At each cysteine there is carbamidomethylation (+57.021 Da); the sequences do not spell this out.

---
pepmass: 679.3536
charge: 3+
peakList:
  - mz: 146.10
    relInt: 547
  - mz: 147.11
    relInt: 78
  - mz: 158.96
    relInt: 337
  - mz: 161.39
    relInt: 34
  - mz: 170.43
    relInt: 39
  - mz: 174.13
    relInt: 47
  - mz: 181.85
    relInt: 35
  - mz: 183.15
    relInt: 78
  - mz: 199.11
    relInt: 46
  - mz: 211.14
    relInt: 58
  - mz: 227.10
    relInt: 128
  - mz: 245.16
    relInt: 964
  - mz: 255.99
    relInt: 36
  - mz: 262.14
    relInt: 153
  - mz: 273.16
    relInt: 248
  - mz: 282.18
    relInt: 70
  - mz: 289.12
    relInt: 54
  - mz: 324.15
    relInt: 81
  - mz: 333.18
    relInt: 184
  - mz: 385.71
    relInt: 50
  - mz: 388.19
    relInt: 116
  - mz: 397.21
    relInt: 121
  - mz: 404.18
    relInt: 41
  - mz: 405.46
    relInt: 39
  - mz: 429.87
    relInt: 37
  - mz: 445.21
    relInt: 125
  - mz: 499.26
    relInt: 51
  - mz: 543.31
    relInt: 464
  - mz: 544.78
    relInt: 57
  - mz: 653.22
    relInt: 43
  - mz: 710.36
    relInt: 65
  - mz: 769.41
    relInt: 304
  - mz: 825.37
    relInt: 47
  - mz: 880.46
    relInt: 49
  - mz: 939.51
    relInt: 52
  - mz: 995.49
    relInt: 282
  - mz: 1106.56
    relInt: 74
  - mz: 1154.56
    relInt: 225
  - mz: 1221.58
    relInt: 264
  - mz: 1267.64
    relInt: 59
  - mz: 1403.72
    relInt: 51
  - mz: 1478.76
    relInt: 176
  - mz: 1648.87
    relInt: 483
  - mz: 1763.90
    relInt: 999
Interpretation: (+26.02)-VFDGLGRPNDGLPEPIADK, fairly high
Mods: an acetaldehyde adduct on the N-terminus | Calculated monoisotopic mass: 2035.0375 Da | Error: +0.7 ppm | Cleavages seen: 11 of 18 | Source protein: A-type ATP synthase subunit B (atpB, A0A060HSU8) | Location: 94-112 | Precursor neutral mass: 2035.039 Da
Fragment matches: 147.11 (y1) | 262.14 (y2) | 333.18 (y3) | 543.31 (y5) | 769.41 (y7) | 939.51 (y9) | 1478.76 (y14) | 1648.87 (y16) | 1763.90 (y17) | 273.16 (b2) | 388.19 (b3) | 445.21 (b4) | 1154.56 (b11) | 1267.64 (b12) | 1403.72 (y13-H2O) | 245.16 (a2) | 183.15 (internal LP-CO) | 199.11 (internal PE-CO) | 211.14 (internal LP) | 227.10 (internal PE) | 282.18 (internal PIA) | 324.15 (internal PEP) | 397.21 (internal GLPE)

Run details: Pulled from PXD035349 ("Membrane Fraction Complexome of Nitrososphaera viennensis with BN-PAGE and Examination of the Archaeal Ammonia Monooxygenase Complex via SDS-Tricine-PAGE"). The sample was sourced from Nitrososphaera viennensis EN76. Conditions of this sample: strain: EN76; material: membrane fraction; medium: freshwater medium with ammonium chloride and pyruvate; setting: continuous bioreactor culture; extract: n-dodecyl-beta-D-maltoside solubilised membrane proteins, gel bands. Proteolytic enzyme: trypsin. Recorded on Q Exactive HF. Peaks come from MaxQuant's processed lists, in which most multiply charged fragments are given as 1+.